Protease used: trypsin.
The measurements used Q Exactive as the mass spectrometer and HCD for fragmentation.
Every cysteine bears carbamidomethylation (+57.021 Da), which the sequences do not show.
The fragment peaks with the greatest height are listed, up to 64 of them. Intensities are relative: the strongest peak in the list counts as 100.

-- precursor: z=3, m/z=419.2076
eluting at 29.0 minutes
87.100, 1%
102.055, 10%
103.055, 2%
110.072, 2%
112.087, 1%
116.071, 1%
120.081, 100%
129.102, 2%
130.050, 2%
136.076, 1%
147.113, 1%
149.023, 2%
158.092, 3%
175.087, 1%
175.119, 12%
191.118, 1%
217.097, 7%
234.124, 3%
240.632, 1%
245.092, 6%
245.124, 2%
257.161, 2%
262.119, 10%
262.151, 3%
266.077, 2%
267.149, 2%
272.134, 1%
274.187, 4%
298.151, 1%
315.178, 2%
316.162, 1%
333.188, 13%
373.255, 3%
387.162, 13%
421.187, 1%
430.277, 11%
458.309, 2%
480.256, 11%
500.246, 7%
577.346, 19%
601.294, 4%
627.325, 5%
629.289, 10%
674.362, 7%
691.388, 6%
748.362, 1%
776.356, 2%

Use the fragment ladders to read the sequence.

Since the precursor at m/z 419.2076 has charge 3+, its neutral mass is 1254.601 Da.

We read the y series from the C-terminus, starting from water plus a proton (19.018):
y1 175.119: +156.101 = R
y2 262.151: +87.032 = S
y3 333.188: +71.037 = A
y4 480.256: +147.068 = F
y5 627.325: +147.069 = F
From the final y ion to the whole peptide (MH+): 628.28 = a stretch of undetermined residues

b-ion ladder, read starting at the N-terminus, from a single proton (1.007):
b2 272.134: +271.127 = a gap consistent with D + R
b3 387.162: +115.028 = D
b4 500.246: +113.084 = L/I
b5 629.289: +129.043 = E
b6 776.356: +147.067 = F

That gives (271.127 Da)DLEFFASR; these steps do not settle the rest. Leu and Ile weigh the same, so both are written L.

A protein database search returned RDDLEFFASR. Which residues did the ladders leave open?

- RD: calculated 271.128, observed 271.127
Peptide mass: 1254.599 Da (calculated).

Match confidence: 99%
Peak labels: y1 (175.119), y2 (262.151), y3 (333.188), y4 (480.256), y4^2+ (240.632), y5 (627.325), b2 (272.134), b3 (387.162), b4 (500.246), b5 (629.289), b6 (776.356), y1-17 (158.092), y2-17 (245.124), y3-18 (315.178), y3-17 (316.162), a5 (601.294), a6 (748.362), Imm-E (102.055), Imm-R-17 (112.087), Imm-F (120.081)